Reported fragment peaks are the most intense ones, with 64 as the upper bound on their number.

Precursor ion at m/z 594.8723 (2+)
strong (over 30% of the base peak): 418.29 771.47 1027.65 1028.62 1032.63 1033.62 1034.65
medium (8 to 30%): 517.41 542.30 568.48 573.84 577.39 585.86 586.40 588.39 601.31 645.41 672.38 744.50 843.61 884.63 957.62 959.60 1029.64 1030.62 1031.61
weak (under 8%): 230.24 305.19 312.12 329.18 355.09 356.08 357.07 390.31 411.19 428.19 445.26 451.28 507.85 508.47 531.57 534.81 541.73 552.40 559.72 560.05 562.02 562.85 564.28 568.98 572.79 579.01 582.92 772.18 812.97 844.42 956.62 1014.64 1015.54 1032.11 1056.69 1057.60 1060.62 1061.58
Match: (tmtpro)-LVAGVVNGR
Assignment confidence: 0.99
Elemental formula: C46[13C]7H94N14[15N]2O14 | Monoisotopic mass: 1187.7311 Da | Share of listed intensity explained: 35% | Backbone bonds with an ion: 8 of 8 | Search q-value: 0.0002 | Protein: 5-methyltetrahydropteroyltriglutamate--homocysteine methyltransferase (metE, A0A291QLD3) | Residues the ladder does not order: none
Labelled peaks: 445.26 [y(4)], 601.31 [y(6)], 672.38 [y(7)], 771.47 [y(8)], 418.29 [b(1)], 517.41 [b(2)], 588.39 [b(3)], 645.41 [b(4)], 744.50 [b(5)], 843.61 [b(6)], 957.62 [b(7)], 1014.64 [b(8)], 329.18 [y(3)-NH3], 428.19 [y(4)-NH3], 390.31 [a(1)], 585.86 [precursor-H2O²⁺], 844.42 [b(6) iso1], 1015.54 [b(8) iso1]

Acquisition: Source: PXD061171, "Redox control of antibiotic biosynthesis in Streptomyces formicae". The sample was obtained from Streptomyces formicae. The sample: material: whole-cell biomass; medium: SFM agar; time: 5 days growth. Protein digestion was performed with trypsin. Instrument = Orbitrap Eclipse; fragmentation = CID. Expect fragment mass errors of up to 0.5 m/z.